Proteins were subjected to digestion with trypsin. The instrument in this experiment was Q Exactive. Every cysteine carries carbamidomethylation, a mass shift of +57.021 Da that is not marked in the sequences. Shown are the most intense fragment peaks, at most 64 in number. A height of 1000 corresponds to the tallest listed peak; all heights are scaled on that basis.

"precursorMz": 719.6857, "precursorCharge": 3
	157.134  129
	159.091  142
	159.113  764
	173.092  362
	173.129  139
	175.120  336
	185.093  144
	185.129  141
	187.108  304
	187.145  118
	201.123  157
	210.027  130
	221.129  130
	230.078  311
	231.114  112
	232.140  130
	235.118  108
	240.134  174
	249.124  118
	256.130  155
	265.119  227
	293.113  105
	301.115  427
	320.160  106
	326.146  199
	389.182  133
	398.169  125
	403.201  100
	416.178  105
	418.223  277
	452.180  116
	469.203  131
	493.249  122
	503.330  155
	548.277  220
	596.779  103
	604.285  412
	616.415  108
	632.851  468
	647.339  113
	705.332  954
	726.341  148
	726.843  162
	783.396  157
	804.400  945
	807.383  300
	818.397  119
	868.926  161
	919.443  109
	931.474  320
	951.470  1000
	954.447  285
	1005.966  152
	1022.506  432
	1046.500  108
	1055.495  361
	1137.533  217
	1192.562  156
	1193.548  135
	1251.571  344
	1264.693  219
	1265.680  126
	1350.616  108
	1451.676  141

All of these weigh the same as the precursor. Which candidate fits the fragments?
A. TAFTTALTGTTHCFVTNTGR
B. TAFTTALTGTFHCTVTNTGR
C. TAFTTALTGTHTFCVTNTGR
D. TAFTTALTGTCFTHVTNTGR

C
Match counts for b and y ions: 15 for A, 15 for B, 17 for C and 14 for D.

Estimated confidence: 99%
Interpreted peaks:
173.092	b2
175.120	y1
232.140	y2
320.160	b3
403.201	b4-18
548.277	y5
596.779	y10^2
647.339	y6
726.341	y13^2
726.843	y13^2 iso1
807.383	y7
818.397	y15^2
868.926	y16^2
919.443	y17^2
954.447	y8
1055.495	y9
1192.562	y10
1350.616	y12
1451.676	y13